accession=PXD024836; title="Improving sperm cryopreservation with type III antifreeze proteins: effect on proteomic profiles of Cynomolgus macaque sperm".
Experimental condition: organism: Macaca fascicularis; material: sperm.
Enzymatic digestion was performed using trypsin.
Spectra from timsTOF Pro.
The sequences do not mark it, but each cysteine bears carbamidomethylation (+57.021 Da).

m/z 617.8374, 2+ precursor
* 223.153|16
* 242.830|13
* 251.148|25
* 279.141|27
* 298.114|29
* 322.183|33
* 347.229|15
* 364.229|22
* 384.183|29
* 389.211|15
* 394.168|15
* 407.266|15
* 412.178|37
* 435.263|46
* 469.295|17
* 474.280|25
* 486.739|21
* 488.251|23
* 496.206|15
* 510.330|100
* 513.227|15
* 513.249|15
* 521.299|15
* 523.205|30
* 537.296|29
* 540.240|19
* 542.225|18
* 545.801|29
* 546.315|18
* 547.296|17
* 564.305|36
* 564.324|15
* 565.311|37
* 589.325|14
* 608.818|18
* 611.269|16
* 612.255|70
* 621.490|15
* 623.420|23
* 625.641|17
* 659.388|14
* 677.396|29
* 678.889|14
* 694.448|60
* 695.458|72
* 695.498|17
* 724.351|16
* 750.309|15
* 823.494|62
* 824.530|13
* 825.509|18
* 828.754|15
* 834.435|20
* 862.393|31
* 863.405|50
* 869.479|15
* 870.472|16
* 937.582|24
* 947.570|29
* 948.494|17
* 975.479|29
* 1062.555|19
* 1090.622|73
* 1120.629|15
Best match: GSGN[Ammonia-loss]LEAIHIIK - 70%
Neutral mass: 1233.660 Da
Marked peaks: AIH internal = 322.183; IHI internal = 364.229; a5 = 384.183; b5-H2O = 394.168; b5 = 412.178; b10^2 = 488.251; y4 = 510.330; b6-H2O = 523.205; y10-NH3^2 = 537.296; y10^2 = 545.801; y11^2 = 589.325; b7 = 612.255; y5 = 623.420; y6 = 694.448; y7 = 823.494; b9 = 862.393; b10 = 975.479; y10 = 1090.622